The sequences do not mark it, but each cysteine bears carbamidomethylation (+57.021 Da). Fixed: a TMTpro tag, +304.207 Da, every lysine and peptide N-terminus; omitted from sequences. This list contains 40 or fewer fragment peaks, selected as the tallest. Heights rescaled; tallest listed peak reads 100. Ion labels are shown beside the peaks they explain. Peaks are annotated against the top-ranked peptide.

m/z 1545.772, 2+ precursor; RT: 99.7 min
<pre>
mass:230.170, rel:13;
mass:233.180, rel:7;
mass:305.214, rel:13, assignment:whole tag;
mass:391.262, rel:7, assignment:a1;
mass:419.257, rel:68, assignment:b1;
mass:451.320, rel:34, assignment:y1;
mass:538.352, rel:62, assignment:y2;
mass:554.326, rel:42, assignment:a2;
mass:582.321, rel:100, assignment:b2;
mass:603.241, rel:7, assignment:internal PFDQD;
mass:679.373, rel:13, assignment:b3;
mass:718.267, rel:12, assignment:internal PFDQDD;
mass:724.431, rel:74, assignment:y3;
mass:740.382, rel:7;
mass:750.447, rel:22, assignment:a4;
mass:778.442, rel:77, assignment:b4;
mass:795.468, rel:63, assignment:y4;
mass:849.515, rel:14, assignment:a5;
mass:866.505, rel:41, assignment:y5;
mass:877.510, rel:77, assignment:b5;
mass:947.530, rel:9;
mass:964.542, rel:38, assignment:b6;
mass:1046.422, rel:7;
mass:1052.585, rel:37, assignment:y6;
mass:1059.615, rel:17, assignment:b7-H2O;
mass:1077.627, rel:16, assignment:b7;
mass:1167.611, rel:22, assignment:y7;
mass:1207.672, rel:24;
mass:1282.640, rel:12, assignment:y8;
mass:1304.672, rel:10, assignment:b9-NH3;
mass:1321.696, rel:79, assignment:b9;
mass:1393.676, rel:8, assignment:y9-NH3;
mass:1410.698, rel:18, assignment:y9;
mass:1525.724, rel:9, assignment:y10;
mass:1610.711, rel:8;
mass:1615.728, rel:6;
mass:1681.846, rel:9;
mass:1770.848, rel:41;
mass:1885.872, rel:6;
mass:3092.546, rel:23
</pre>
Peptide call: NYPVVSIEDPFDQDDWAAWSK
Reliability: secure
Calculated monoisotopic mass: 3089.5268 Da
Protein's organism: Rattus norvegicus
Order taken from the database: E8-D9, P10-F11

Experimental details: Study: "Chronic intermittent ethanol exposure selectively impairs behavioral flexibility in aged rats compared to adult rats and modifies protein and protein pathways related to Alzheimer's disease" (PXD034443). The specimen is from Rattus norvegicus. Sample details: material: hippocampus; time: young adult (8 weeks old at start); tmt mix: ethanol gavage and water gavage rats; fraction: 23. Proteolytic enzyme: trypsin. Instrument for these spectra: Q Exactive HF.